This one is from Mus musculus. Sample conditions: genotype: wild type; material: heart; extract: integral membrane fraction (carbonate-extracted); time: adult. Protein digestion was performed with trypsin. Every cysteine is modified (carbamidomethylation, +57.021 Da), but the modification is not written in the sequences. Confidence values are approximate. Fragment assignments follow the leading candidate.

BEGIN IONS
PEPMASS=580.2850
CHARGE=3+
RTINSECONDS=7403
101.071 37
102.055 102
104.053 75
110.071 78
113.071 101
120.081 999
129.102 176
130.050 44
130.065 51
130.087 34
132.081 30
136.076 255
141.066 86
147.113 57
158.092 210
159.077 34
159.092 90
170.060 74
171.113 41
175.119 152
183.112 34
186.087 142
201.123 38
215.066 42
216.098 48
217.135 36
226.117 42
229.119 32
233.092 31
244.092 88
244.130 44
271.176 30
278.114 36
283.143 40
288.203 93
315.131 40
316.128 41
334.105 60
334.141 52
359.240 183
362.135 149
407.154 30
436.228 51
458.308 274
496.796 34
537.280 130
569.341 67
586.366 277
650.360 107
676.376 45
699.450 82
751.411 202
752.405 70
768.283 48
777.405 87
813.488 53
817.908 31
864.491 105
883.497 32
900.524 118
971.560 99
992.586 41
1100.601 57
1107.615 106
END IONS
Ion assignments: 101.071 [immonium Q], 102.055 [immonium E], 120.081 [immonium F], 136.076 [immonium Y], 141.066 [int(AS-H2O)], 158.092 [y1-NH3], 159.077 [int(AS)], 171.113 [int(VA)], 175.119 [y1], 215.066 [b2], 216.098 [int(NE-CO)], 244.092 [int(NE)], 271.176 [y2-NH3], 278.114 [int(YN)], 288.203 [y2], 315.131 [int(NEA)], 334.141 [a3], 359.240 [y3], 362.135 [b3], 407.154 [int(YNE)], 458.308 [y4], 569.341 [y5-NH3], 586.366 [y5], 699.450 [y6], 768.283 [b6], 813.488 [y7], 883.497 [y8-NH3], 900.524 [y8], 971.560 [y9], 1100.601 [y10]
Proposed peptide: (fo)-GEFYNEASNLQVAIR
Match confidence: 0.85
Competing matches: -
Mods: formylation on the N-terminus | Chemical formula: C76H115N21O26 | Theoretical neutral mass: 1737.8322 Da | Precursor error: +0.5 ppm | Intensity explained: 62% | Bond coverage: 12 of 14 | Species: Mus musculus | Residues whose order the peaks leave open: G1-E2, Y4-N5